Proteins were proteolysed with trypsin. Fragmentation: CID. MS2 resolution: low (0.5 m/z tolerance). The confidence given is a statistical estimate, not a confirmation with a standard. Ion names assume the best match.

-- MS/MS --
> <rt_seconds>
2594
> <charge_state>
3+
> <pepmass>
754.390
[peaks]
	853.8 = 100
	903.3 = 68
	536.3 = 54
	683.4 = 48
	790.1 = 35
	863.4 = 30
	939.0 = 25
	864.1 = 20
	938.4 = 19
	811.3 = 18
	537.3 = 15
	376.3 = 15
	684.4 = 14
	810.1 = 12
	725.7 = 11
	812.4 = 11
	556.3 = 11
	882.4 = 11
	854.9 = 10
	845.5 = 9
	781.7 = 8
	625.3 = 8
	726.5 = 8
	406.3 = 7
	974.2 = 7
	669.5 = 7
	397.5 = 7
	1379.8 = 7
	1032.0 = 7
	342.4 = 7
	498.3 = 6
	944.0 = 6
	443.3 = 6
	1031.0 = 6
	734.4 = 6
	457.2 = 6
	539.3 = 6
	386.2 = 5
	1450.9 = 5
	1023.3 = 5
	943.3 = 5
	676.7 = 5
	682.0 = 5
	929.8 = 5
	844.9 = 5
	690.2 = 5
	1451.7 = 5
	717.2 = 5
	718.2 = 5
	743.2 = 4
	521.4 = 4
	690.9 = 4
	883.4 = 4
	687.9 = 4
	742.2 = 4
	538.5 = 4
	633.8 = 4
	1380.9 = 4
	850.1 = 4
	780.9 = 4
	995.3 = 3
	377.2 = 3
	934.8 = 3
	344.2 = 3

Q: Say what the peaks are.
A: 376.3 [y1], 536.3 [y2], 683.4 [y3], 811.3 [y4], 406.3 [y4++], 882.4 [y5], 498.3 [y6++], 810.1 [y12++], 853.8 [y13++], 903.3 [y14++], 938.4 [y15++], 1031.0 [y17++], 386.2 [b4], 457.2 [b5], 556.3 [b6], 633.8 [b13++], 1379.8 [b14], 690.2 [b14++], 1450.9 [b15], 725.7 [b15++], 790.1 [b16++], 863.4 [b17++], 943.3 [b18++], 539.3 [b6-NH3], 780.9 [b16-H2O++], 377.2 [y1 M+1], 537.3 [y2 M+1], 684.4 [y3 M+1], 812.4 [y4 M+1], 883.4 [y5 M+1], 1380.9 [b14 M+1], 1451.7 [b15 M+1]

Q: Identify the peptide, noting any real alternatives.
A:
#1 ISNAAVSVNDHSALAQFC(cam)K(tmt) | firm, 99%

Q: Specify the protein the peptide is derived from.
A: Trifunctional purine biosynthetic protein adenosine-3 (Gart, Q64737, Mus musculus), residues 45 to 63.

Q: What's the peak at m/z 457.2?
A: Identity of m/z 457.2: b5 - the first 5 residues (ISNAA), charge 1+.

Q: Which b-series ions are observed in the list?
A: b4, b5, b6, b13, b14, b15, b16, b17 and b18.

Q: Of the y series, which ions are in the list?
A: y1, y2, y3, y4, y5, y6, y12, y13, y14, y15 and y17.